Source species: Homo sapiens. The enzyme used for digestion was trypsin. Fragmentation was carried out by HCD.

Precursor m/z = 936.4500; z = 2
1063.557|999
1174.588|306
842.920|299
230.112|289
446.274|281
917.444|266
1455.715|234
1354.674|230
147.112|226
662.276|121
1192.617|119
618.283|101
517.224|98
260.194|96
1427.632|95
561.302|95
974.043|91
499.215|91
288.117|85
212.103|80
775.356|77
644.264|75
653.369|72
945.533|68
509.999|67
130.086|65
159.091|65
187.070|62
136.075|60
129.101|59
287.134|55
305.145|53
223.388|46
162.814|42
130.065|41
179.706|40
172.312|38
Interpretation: ADTQTYQPYNKDWIK picked at isotope +1
P(correct): 0.90
Also possible: none
Mods: none | Formula: C85H123N21O27 | Calculated mass: 1869.8897 Da | Share of listed intensity explained: 76% | Taxon: Homo sapiens | Precursor neutral mass: 1870.885 Da (M+1 peak) | Stretches of unproven order: A1-D2, Y6-Q7, P8-K11
Peak labels: y1-H2O 129.101 | y1-NH3 130.086 | imm Y 136.075 | y1 147.112 | imm W 159.091 | b2 187.070 | internal TQ-H2O 212.103 | internal TQ 230.112 | y2 260.194 | b3 288.117 | y3 446.274 | b5-H2O 499.215 | b5 517.224 | y4 561.302 | internal PYNKD 618.283 | b6-H2O 662.276 | y13(2+) 842.920 | y8 1063.557 | y9-NH3 1174.588 | y10 1354.674 | y11 1455.715